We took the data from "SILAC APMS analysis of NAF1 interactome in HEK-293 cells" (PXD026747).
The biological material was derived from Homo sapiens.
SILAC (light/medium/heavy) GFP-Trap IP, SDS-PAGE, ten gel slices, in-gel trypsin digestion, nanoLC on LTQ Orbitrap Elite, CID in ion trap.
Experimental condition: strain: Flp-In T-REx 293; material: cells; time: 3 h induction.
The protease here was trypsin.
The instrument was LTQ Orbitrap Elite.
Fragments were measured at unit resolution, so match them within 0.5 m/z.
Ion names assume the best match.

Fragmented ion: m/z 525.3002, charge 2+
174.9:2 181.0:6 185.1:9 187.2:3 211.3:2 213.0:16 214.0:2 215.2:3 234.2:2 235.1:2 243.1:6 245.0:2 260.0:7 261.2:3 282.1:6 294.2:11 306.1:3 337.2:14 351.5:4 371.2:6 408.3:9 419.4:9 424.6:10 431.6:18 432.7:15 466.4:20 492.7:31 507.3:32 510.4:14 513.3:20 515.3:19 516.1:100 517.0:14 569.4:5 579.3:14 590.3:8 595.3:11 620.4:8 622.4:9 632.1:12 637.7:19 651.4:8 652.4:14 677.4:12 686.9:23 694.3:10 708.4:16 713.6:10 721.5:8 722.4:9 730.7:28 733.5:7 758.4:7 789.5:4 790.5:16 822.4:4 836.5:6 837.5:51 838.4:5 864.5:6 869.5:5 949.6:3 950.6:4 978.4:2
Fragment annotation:
* 181.0 = y1
* 185.1 = a2
* 213.0 = b2
* 337.2 = y3
* 419.4 = y7^2
* 516.1 = precursor-18^2
* 579.3 = y5
* 708.4 = y6
* 837.5 = y7
* 838.4 = y7+i
* 869.5 = b8
* 950.6 = y8
Best match: VLEELEGVR[Label:13C(6)]
Estimated probability: 0.99
PTMs: a heavy SILAC label on R9
Formula: C39[13C]6H78N12O16
Error: -0.1 ppm
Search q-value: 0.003
Protein's organism: Homo sapiens
Residues the ladder does not order: L5-E6, G7-V8